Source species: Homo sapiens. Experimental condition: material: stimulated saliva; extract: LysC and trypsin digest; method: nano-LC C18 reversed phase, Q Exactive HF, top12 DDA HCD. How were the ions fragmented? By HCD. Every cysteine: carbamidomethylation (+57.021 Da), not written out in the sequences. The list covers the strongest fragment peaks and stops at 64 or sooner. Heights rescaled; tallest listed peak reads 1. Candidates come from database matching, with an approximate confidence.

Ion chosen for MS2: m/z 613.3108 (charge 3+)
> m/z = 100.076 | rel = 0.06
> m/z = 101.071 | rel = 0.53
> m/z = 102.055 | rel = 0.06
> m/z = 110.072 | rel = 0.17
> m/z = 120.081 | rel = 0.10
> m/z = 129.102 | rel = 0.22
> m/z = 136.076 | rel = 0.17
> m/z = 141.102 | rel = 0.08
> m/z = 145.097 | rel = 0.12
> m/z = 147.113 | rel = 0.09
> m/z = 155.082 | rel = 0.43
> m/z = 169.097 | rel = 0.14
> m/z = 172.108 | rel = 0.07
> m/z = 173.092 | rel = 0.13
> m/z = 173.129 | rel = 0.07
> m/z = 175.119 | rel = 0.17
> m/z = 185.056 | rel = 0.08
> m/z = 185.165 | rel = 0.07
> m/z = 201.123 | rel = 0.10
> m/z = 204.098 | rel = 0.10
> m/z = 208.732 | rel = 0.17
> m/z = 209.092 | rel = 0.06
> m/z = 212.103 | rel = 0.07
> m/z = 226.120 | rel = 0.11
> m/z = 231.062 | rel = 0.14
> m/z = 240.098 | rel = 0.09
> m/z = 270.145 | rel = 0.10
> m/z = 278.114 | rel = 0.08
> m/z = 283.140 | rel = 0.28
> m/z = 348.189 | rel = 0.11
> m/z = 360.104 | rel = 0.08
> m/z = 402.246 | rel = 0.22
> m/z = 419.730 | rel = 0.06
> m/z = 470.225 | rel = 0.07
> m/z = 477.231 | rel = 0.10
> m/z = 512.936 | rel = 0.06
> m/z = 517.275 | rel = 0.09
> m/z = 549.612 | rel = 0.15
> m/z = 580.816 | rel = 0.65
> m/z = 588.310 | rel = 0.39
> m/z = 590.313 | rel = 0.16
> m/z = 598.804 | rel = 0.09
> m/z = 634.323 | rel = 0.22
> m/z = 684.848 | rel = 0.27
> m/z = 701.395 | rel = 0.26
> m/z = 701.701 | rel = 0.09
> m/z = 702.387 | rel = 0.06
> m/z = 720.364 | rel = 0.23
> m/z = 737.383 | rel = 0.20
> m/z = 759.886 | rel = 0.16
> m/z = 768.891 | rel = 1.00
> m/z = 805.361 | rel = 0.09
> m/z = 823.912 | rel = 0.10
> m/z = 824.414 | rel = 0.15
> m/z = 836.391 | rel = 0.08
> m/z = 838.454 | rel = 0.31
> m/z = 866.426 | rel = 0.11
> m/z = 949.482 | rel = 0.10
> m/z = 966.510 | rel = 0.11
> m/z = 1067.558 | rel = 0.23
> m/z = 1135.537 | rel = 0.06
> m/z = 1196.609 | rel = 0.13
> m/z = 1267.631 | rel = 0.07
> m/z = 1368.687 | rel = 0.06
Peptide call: ATQPATAETQHIADQVR isolated at M+1
Confidence: 0.85
Elemental formula: C76H125N25O28; Theoretical neutral mass: 1835.9126 Da; Explained intensity: 64%; Protein: Cystatin-B (CSTB, P04080); Residues: 8-24; Observed mass: 1836.911 Da (M+1 peak); Residues whose order the peaks leave open: A1-T2, Q15-V16
Matched peaks: immonium Q (101.071), immonium E (102.055), immonium H (110.072), PA-28 internal (141.102), a2 (145.097), b2-18 (155.082), PA internal (169.097), b2 (173.092), y1 (175.119), QP internal (226.120), PAT internal (270.145), b3-18 (283.140), y3 (402.246), y7^2+ (419.730), PATAE internal (470.225), y4 (517.275), y5 (588.310), y10^2+ (598.804), y11^2+ (634.323), y12^2+ (684.848), y6 (701.395), y13^2+ (720.364), y14-18^2+ (759.886), y14^2+ (768.891), y15-18^2+ (823.912), y15-17^2+ (824.414), y7 (838.454), y8-17 (949.482), y8 (966.510), y9 (1067.558), y10 (1196.609), y11 (1267.631), y12 (1368.687)